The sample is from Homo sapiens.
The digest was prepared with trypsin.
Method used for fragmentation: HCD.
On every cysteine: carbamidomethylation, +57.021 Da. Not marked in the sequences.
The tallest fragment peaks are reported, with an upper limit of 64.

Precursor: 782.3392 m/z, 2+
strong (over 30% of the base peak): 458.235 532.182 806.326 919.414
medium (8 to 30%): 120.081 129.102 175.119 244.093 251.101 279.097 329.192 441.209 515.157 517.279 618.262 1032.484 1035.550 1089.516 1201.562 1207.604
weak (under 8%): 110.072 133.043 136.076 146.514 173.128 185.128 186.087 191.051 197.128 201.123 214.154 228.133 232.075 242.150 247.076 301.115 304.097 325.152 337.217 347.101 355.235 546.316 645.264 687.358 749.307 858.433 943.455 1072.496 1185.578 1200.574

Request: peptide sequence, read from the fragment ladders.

Neutral precursor mass: 1562.664 Da, from m/z 782.3392 at charge 2+.

y series, C-terminal residue first, counted from water plus a proton (19.018):
y1 175.119: +156.101 = R
y ion 458.235: +283.116 = a mass that would fit P + W
y ion 618.262: +160.027 = C(+57.02)
y ion 749.307: +131.045 = M
y ion 806.326: +57.019 = G
y ion 919.414: +113.088 = L/I
y ion 1089.516: +170.102 = a mass that would fit A + V, or G + L/I
Step from the last y ion to MH+: 474.16 = a gap, not read here

Here is the b series, read from the N-terminus and starting from a proton (1.007):
b2 232.075: +231.068 = a mass that would fit A + C(+57.02)
b3 347.101: +115.026 = D
b5 532.182: +185.081 = a mass that would fit A + N, or G + Q
b6 645.264: +113.082 = L/I

Between the cleavages of b 347.101 and y 1089.516, by the precursor mass: 128.06 = Q
Between the cleavages of b 532.182 and y 1089.516, by the precursor mass: 57.02 = G

That gives [gap 231.068]DQGLLGMC[gap 283.116]R; these steps do not settle the rest. L = Leu or Ile.

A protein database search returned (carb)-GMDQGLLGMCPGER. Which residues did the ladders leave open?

(carb)-GM weighs 231.068, for the gap of 231.068.
PGE weighs 283.117, for the gap of 283.116.
Its calculated mass is 1562.664 Da, and the precursor gives 1562.664.

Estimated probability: 0.99
Ion assignments:
y1	175.119
y4	458.235
y5	618.262
y6	749.307
y7	806.326
y8	919.414
y10	1089.516
b2	232.075
b3	347.101
b5	532.182
b6	645.264
y4-NH3	441.209
y10-NH3	1072.496
b5-NH3	515.157
internal QG	186.087
internal DQ	244.093
internal MD	247.076
internal DQG	301.115
imm(C(cam))	133.043